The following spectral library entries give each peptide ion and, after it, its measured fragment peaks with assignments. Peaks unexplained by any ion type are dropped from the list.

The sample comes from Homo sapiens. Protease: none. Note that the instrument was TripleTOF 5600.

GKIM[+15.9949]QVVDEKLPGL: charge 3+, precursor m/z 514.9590
286.176[9.4] [y3] 446.238[9.0] [b4] 486.253[31.5] [int(DEKL)] 574.302[17.5] [b5] 656.349[7.0] [b6-NH3] 656.414[25.9] [y6] 673.374[70.0] [b6] 706.391[18.3] [b13^2+]
753.412[10.7] [y7-H2O] 771.421[100.0] [y7] 870.497[11.1] [y8] 1239.706[12.7] [b11-H2O] 1542.878[10.4] [precursor]
Certainty: very high, 99%

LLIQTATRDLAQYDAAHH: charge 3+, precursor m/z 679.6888
110.072[100.0] [Imm-H] 136.074[28.4] [Imm-Y] 199.176[75.5] [a2] 227.177[31.4] [b2] 275.131[47.0] [y2-H2O] 435.225[25.3] [y4] 713.321[24.2] [y6] 785.386[32.2] [y14^2+]
912.421[19.5] [y8] 1012.619[28.5] [b9] 1278.605[19.8] [y11-H2O] 1324.779[33.5] [b12] 1468.703[41.9] [y13] 1569.756[29.4] [y14] 1679.786[22.2] [y15-H2O] 1697.814[61.0] [y15]
1810.876[39.1] [y16] 1923.983[31.5] [y17]
Certainty: very high, 99%